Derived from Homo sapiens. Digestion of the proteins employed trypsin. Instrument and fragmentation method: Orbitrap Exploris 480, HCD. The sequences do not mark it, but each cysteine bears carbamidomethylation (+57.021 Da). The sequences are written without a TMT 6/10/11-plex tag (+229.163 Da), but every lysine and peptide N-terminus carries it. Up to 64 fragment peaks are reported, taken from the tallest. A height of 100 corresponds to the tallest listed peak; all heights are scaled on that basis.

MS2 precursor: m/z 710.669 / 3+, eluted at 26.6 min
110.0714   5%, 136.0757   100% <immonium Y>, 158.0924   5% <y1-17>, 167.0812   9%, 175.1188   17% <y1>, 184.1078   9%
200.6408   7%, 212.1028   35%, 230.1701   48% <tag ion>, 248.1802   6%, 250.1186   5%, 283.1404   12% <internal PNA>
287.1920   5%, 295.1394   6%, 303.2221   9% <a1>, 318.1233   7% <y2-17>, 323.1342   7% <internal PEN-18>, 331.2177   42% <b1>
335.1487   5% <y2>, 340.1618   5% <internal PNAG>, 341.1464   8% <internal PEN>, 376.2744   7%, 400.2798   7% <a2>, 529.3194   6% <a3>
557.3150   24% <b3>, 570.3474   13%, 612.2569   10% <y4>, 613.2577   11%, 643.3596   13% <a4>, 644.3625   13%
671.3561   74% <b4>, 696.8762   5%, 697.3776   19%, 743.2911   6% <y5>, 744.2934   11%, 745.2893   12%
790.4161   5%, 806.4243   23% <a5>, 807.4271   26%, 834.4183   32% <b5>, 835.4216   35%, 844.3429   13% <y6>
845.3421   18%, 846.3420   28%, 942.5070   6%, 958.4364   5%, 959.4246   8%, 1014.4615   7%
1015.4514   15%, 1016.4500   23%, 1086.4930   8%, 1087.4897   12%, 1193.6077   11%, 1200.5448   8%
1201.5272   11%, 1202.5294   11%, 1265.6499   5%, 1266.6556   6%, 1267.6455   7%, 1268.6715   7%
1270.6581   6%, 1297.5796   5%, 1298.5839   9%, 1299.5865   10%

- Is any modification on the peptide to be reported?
  No, there is none to report.

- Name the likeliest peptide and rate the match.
  TPENYPNAGLTMNYCR (99%)

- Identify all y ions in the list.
  y1, y2, y4, y5 and y6.

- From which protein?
  Plasminogen (PLG, P00747), residues 412 to 427.

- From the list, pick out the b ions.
  b1, b3, b4 and b5.